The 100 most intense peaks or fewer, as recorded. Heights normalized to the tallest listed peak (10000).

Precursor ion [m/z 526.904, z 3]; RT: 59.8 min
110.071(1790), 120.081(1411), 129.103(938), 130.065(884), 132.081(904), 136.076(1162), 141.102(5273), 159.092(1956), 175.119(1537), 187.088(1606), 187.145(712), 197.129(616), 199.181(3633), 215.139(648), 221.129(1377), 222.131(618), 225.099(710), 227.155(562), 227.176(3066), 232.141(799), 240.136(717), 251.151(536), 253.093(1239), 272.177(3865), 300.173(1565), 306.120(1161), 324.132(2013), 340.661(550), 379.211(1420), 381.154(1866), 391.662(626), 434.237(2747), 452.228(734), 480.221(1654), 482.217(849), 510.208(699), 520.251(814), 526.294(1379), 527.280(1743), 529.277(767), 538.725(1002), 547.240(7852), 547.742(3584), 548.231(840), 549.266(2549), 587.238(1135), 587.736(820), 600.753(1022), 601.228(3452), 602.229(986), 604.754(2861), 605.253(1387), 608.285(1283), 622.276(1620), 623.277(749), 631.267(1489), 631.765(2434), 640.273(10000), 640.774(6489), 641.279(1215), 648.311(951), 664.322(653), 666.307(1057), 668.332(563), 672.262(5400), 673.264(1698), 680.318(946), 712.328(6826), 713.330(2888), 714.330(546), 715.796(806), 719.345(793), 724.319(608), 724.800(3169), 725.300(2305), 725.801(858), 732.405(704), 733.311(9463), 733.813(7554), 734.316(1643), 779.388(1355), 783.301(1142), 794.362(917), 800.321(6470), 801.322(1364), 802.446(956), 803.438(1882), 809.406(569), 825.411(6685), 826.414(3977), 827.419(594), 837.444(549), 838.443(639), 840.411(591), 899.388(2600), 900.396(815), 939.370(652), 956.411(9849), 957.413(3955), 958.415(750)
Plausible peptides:
#1 LWADHGVQAC(cys)FGR | 0.90
PTMs: cysteinylation on C10
Chemical formula: C68H99N21O19S2
Monoisotopic mass: 1577.6868 Da
Bond coverage: 12 of 12
From protein: Guanine nucleotide-binding protein G(i) subunit alpha-2 (GNAI2, P04899)
Protein positions: 131-143
Order taken from the database: none
Fragment matches:
640.273 → y11^2
956.411 → y8
733.311 → y12^2
547.240 → y9^2
733.813 → y12^2+i
640.774 → y11^2+i
800.321 → y6
672.262 → y5
957.413 → y8+i
272.177 → a2
547.742 → y9^2+i
601.228 → y4
724.800 → y12-NH3^2
604.754 → y10^2
899.388 → y7
631.765 → y11-NH3^2
725.300 → y12-NH3^2+i
324.132 → internal ADH
159.092 → imm W
381.154 → internal ADHG
110.071 → imm H
673.264 → y5+i
734.316 → y12^2+2i
300.173 → b2
175.119 → y1
631.267 → y11-H2O^2
379.211 → y3
120.081 → imm F
605.253 → y10^2+i
801.322 → y6+i
779.388 → b7
253.093 → internal DH
641.279 → y11^2+2i
783.301 → y6-NH3
600.753 → b10^2
538.725 → y9-NH3^2
602.229 → y4+i
680.318 → b6
725.801 → y12-NH3^2+2i
900.396 → y7+i
232.141 → y2
958.415 → y8+2i
225.099 → internal DH-CO
510.208 → internal WADH
340.661 → b6^2

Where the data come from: The sample was sourced from Homo sapiens. CRTC2 pull-down with Dynabeads from irradiated cells; reduction, alkylation, overnight trypsin digestion; EASY-nLC 1200 C18 nano-LC, 130 min gradient; Orbitrap Eclipse, data-dependent acquisition, MS1 60,000 and MS2 15,000 resolution. Digest: trypsin. Tandem mass spectra were obtained on Orbitrap Eclipse by means of HCD fragmentation.